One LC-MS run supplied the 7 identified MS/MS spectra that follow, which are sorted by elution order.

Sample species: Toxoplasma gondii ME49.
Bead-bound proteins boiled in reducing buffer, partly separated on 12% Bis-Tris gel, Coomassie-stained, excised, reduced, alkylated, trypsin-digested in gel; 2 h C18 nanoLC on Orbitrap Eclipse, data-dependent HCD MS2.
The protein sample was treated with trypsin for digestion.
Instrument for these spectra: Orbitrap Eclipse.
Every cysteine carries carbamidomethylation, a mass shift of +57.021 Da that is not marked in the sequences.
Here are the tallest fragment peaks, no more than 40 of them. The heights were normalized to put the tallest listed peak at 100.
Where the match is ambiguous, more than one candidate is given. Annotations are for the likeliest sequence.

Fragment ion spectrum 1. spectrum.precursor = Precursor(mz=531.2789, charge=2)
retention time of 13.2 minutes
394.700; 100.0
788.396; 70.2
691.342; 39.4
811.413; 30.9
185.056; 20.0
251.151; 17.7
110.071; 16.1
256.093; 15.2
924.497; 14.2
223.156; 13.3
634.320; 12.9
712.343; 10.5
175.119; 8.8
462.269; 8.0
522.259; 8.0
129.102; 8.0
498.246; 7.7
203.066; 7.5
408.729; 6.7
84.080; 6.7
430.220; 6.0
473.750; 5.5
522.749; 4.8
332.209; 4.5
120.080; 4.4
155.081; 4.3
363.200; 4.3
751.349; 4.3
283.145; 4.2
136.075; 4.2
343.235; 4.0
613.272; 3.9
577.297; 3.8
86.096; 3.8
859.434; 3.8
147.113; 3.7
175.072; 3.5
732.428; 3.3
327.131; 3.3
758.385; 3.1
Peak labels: 175.119 -> y1, 498.246 -> y4, 613.272 -> y5, 712.343 -> y6, 811.413 -> y7, 924.497 -> y8, 251.151 -> b2, 332.209 -> b3-H2O, 223.156 -> a2, 86.096 -> imm. L/I, 110.071 -> imm. H
Sequence: HLVVDEGHR [0.99]
Modifications: none | Formula: C45H72N16O14 | Monoisotopic mass: 1060.5414 Da | Bonds covered: 6 of 8

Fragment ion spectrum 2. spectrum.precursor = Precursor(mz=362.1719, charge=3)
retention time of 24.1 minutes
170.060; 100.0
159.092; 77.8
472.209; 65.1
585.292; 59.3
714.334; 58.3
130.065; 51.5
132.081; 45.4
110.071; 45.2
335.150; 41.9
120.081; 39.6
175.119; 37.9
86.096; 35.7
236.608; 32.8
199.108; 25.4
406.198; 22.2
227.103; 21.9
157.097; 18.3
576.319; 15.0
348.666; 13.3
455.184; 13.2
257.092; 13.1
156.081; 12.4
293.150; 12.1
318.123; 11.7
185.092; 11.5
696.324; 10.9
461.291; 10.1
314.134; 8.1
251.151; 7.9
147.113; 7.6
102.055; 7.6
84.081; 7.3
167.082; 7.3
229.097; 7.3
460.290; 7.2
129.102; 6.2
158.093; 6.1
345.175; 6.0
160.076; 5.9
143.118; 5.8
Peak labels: 175.119 -> y1, 335.150 -> y2, 472.209 -> y3, 236.608 -> y3++, 585.292 -> y4, 293.150 -> y4++, 714.334 -> y5, 406.198 -> y6++, 158.093 -> y1-NH3, 318.123 -> y2-NH3, 455.184 -> y3-NH3, 696.324 -> y5-H2O, 348.666 -> y5-H2O++, 157.097 -> internal-SP-CO, 167.082 -> internal-SP-H2O, 185.092 -> internal-SP, 199.108 -> internal-PE-CO, 227.103 -> internal-PE, 251.151 -> internal-LH, 314.134 -> internal-SPE, 86.096 -> imm. L/I, 102.055 -> imm. E, 110.071 -> imm. H, 159.092 -> imm. W
Sequence: WSPELHCR [0.99]
Modifications: only the fixed ones | Formula: C47H69N15O13S | Monoisotopic mass: 1083.4920 Da | Bonds covered: 6 of 7

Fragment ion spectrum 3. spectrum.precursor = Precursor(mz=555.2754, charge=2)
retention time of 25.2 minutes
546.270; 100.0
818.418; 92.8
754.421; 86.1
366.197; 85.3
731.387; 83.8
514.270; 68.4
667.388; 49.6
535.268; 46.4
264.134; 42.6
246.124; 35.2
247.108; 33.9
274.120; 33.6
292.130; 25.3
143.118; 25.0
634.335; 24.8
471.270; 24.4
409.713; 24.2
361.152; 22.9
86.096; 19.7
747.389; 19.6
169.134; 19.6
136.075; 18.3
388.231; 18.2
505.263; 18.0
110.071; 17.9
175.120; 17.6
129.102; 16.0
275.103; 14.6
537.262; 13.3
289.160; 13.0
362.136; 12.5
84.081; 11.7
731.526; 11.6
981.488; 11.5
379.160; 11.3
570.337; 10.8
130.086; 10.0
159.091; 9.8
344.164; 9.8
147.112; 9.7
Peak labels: 175.120 -> y1, 289.160 -> y2, 388.231 -> y3, 535.268 -> y4, 634.335 -> y5, 731.387 -> y6, 366.197 -> y6++, 818.418 -> y7, 409.713 -> y7++, 981.488 -> y8, 292.130 -> b2, 379.160 -> b3, 471.270 -> y4-CH4SO, 570.337 -> y5-CH4SO, 667.388 -> y6-CH4SO, 754.421 -> y7-CH4SO, 274.120 -> b2-H2O, 275.103 -> b2-NH3, 361.152 -> b3-H2O, 362.136 -> b3-NH3, 264.134 -> a2, 546.270 -> precursor-H2O++, 344.164 -> internal-PVM(+15.99), 136.075 -> imm. Y
Sequence: QYSPVM(+15.99)VNR [0.99]
Modifications: oxidation on M6 | Formula: C47H76N14O15S | Monoisotopic mass: 1108.5335 Da | Bonds covered: 8 of 8

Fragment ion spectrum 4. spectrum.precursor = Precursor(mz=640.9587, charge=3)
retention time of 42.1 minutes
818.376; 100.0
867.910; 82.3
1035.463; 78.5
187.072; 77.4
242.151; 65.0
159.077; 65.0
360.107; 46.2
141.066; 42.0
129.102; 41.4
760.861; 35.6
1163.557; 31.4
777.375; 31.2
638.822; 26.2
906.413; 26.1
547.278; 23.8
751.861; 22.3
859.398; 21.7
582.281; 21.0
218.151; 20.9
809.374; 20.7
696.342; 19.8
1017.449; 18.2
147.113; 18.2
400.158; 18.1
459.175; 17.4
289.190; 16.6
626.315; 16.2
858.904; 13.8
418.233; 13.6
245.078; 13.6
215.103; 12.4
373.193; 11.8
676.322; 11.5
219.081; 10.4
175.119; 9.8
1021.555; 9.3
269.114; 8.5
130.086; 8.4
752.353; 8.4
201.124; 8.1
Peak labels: 147.113 -> y1, 218.151 -> y2, 289.190 -> y3, 418.233 -> y4, 547.278 -> y5, 676.322 -> y6, 777.375 -> y7, 906.413 -> y8, 1035.463 -> y9, 1163.557 -> y10, 582.281 -> y10++, 638.822 -> y11++, 696.342 -> y12++, 760.861 -> y13++, 818.376 -> y14++, 867.910 -> y15++, 187.072 -> b2, 129.102 -> y1-H2O, 130.086 -> y1-NH3, 201.124 -> y2-NH3, 1017.449 -> y9-H2O, 751.861 -> y13-H2O++, 752.353 -> y13-NH3++, 809.374 -> y14-H2O++, 858.904 -> y15-H2O++, 859.398 -> y15-NH3++, 159.077 -> a2, 215.103 -> internal-VD, 245.078 -> internal-DE, 360.107 -> internal-DED, 459.175 -> internal-VDED
Sequence: GEVDEDLKEETEEEAAK [0.99]
Modifications: none | Formula: C78H125N19O37 | Monoisotopic mass: 1919.8484 Da | Bonds covered: 15 of 16

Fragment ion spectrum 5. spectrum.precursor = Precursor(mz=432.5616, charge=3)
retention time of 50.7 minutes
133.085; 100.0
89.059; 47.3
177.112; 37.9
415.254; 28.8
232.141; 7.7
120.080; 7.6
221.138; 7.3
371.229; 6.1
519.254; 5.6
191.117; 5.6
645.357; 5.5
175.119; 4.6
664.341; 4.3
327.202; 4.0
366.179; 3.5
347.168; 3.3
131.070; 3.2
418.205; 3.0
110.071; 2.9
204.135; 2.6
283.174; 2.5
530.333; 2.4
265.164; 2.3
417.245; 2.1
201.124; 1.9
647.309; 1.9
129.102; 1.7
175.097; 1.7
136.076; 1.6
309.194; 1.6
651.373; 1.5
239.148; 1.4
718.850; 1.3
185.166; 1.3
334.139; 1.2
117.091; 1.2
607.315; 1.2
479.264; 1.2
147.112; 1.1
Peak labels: 175.119 -> y1, 232.141 -> y2, 347.168 -> y3, 418.205 -> y4, 519.254 -> y5, 366.179 -> b3, 479.264 -> b4, 607.315 -> b5, 664.341 -> b6, 647.309 -> b6-NH3, 201.124 -> a2, 110.071 -> imm. H
Sequence: DLHLQGLTADGR [0.90]
Modifications: none | Formula: C54H90N18O19 | Monoisotopic mass: 1294.6630 Da | Bonds covered: 9 of 11

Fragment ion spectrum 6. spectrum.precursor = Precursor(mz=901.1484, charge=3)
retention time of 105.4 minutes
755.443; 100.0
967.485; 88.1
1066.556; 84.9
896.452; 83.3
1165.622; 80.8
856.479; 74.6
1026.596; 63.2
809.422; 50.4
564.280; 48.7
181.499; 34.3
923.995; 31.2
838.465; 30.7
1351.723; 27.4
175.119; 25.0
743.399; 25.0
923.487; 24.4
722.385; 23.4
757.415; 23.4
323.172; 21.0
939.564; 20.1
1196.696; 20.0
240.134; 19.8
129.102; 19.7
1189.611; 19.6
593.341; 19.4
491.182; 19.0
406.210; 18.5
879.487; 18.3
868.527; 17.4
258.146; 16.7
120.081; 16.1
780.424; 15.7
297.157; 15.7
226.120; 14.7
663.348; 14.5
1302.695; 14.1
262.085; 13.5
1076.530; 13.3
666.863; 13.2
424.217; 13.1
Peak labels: 175.119 -> y1, 593.341 -> y5, 722.385 -> y6, 809.422 -> y7, 896.452 -> y8, 967.485 -> y9, 1066.556 -> y10, 1165.622 -> y11, 1351.723 -> y13, 923.487 -> y18++, 258.146 -> b3, 743.399 -> b8, 856.479 -> b9, 240.134 -> b3-H2O, 838.465 -> b9-H2O, 226.120 -> internal-PQ, 323.172 -> internal-PPQ, 424.217 -> internal-PPQT, 120.081 -> imm. F, 923.995 -> y18++ isotope
Sequence: VTGLTGDVLPPQTASVVVASSEFSLAR [0.90]
Modifications: none | Formula: C119H197N31O40 | Monoisotopic mass: 2700.4334 Da | Bonds covered: 12 of 26
Further peaks fit a co-eluting peptide: EKPTFGDTSLLLGM(+15.99)GLSALPQALAQK, 3+, precursor 901.48. Ions: 755.443 -> y7, 868.527 -> y8, 939.564 -> y9, 1026.596 -> y10, 1076.530 -> b10, 1189.611 -> b11, 1196.696 -> y12, 1302.695 -> b12

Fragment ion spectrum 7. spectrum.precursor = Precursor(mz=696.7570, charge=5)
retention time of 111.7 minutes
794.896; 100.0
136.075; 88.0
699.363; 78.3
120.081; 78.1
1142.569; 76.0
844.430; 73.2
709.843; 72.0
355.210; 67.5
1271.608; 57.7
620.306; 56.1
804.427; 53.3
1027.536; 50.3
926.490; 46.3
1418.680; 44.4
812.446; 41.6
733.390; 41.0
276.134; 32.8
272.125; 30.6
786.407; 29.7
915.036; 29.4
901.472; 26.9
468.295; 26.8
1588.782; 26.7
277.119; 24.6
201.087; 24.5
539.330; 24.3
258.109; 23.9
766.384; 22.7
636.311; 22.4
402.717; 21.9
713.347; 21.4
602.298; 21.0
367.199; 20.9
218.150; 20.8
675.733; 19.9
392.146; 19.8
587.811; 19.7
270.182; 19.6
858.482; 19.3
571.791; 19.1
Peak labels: 218.150 -> y2, 355.210 -> y3, 468.295 -> y4, 539.330 -> y5, 699.363 -> y6, 812.446 -> y7, 926.490 -> y8, 1027.536 -> y9, 1142.569 -> y10, 571.791 -> y10++, 1271.608 -> y11, 636.311 -> y11++, 1418.680 -> y12, 709.843 -> y12++, 766.384 -> y13++, 1588.782 -> y14, 794.896 -> y14++, 844.430 -> y15++, 276.134 -> b2, 620.306 -> b6, 733.390 -> b7, 804.427 -> b8, 602.298 -> b6-H2O, 201.087 -> internal-EA, 258.109 -> internal-QE, 270.182 -> internal-LVG, 272.125 -> internal-EAA, 277.119 -> internal-FE, 392.146 -> internal-FED, 120.081 -> imm. F, 136.075 -> imm. Y
Sequence: FQSSAVLALQEAAEAYLVGLFEDTNLCAIHAK [0.99]
Modifications: only the fixed ones | Formula: C156H243N39O49S | Monoisotopic mass: 3478.7443 Da | Bonds covered: 18 of 31